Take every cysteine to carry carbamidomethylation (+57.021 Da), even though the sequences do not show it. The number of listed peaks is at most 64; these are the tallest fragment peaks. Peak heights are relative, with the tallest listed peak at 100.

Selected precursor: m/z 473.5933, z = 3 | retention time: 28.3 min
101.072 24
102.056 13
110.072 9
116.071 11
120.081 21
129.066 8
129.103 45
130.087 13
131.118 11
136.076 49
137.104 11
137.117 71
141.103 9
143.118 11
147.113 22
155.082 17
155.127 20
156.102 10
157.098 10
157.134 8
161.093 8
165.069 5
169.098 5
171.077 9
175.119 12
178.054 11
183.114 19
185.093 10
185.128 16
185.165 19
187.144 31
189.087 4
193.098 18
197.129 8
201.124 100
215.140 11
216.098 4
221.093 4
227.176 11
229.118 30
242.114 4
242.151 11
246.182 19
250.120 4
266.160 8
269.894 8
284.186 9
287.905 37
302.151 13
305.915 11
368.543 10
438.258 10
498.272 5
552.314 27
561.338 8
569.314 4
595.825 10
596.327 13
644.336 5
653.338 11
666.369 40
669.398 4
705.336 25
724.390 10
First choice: IDSPGFK(+8.01)PASQQK(+8.01) [99%]
Formula: C50[13C]12H99N13[15N]4O20; Precursor mass error: +3.1 ppm; Bond coverage: 7 of 12; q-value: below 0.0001; Precursor neutral mass: 1417.758 Da
Fragment annotation: 101.07 = immonium Q, 120.08 = immonium F, 137.12 = y1-H2O, 155.13 = y1, 201.12 = a2, 229.12 = b2, 242.11 = internal SPG, 266.16 = y2-NH3, 302.15 = internal PGF, 368.54 = y10^3, 438.26 = internal PGFK(+8.01), 498.27 = y4, 552.31 = y10^2, 569.31 = y5, 595.83 = y11^2, 596.33 = y11^2+i, 644.34 = y12-H2O^2, 653.34 = y12^2, 666.37 = y6

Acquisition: Experimental condition: organism: Homo sapiens; hepatitis C virus; strain: Huh7.5; material: cell lysate streptavidin pull-down; extract: biotinylated proteins, streptavidin enrichment, in-gel trypsin digest. The peptides come from proteins digested with trypsin. The spectra come from Q Exactive, and fragmentation was by HCD.